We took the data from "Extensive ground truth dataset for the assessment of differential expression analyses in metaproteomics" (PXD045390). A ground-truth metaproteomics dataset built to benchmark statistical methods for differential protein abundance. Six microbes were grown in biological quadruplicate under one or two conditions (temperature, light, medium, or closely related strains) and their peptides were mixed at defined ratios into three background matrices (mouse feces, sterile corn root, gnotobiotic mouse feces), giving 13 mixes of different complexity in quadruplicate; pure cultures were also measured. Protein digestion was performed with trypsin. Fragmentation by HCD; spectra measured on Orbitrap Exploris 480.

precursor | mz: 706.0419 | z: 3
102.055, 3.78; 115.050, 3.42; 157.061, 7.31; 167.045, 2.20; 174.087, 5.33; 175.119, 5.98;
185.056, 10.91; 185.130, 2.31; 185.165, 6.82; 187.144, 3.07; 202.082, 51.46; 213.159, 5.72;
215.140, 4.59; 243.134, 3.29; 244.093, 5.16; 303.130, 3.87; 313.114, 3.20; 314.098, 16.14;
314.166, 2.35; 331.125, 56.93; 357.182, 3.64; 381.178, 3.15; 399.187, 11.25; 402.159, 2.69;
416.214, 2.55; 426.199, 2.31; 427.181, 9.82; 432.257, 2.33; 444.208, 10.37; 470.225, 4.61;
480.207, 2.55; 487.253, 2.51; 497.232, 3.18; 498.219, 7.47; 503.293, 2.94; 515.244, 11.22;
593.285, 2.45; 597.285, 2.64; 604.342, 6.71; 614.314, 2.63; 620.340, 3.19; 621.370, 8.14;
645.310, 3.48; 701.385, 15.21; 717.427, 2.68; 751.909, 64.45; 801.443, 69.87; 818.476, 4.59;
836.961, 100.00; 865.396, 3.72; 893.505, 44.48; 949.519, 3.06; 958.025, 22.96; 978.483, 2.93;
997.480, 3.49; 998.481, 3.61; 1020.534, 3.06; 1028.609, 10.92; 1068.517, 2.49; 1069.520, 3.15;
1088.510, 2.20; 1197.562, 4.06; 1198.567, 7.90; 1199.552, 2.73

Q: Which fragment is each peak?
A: imm. E at 102.055 | a2 at 174.087 | y1 at 175.119 | b2-NH3 at 185.056 | internal-LA at 185.130 | internal-IT-CO at 187.144 | b2 at 202.082 | internal-IT at 215.140 | internal-EL at 243.134 | internal-NE at 244.093 | a3 at 303.130 | b3-H2O at 313.114 | b3-NH3 at 314.098 | b3 at 331.125 | a4 at 416.214 | b4-H2O at 426.199 | b4-NH3 at 427.181 | y4 at 432.257 | b4 at 444.208 | a5 at 487.253 | b5-H2O at 497.232 | b5-NH3 at 498.219 | y5 at 503.293 | b5 at 515.244 | b11++ at 593.285 | b6-NH3 at 597.285 | y6 at 604.342 | b6 at 614.314 | y12++ at 621.370 | y13++ at 701.385 | y7 at 717.427 | y14++ at 751.909 | y15++ at 801.443 | y8 at 818.476 | y16++ at 836.961 | y17++ at 893.505 | y18-NH3++ at 949.519 | y18++ at 958.025 | y10 at 1028.609 | b10 at 1088.510

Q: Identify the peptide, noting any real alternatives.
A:
1. SNELAVTC[Carbamidomethyl]GRPITITAVSAR [firm, 99%]

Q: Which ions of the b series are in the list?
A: b2, b3, b4, b5, b6, b10 and b11.

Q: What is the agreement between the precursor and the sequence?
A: Using the theoretical m/z of 706.0442, one obtains an error of -3.2 ppm.

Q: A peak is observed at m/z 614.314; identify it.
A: m/z 614.314, ion b6, the first 6 residues (SNELAV), charge 1+.

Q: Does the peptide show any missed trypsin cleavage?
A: Zero.